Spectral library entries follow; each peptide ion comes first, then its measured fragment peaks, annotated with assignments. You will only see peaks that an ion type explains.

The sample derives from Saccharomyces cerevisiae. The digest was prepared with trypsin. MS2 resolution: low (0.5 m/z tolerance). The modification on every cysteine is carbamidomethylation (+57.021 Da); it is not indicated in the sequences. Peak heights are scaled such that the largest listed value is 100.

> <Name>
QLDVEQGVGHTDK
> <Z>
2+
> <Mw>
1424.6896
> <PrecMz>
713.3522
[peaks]
224.2: 17 (b2-H2O)
340.2: 10 (b3-NH3)
363.2: 12 (y3)
439.3: 15 (b4-NH3)
456.3: 11 (b4)
482.3: 6 (y4-H2O)
500.3: 16 (y4)
535.3: 7 (y10++)
557.3: 44 (y5)
558.3: 8 (y5 M+1)
567.3: 9 (b5-H2O)
583.8: 7 (y11-H2O++)
585.3: 8 (b5)
592.8: 7 (y11++)
640.3: 13 (b12++ or y12-H2O++)
649.3: 7 (y12++)
656.4: 15 (y6)
657.3: 7 (y6 M+1)
704.4: 100 (parent-H2O++)
753.4: 9 (b7-NH3)
824.4: 13 (y8-NH3)
841.5: 13 (y8)
842.5: 8 (y8 M+1)
END
Confidence: 0.99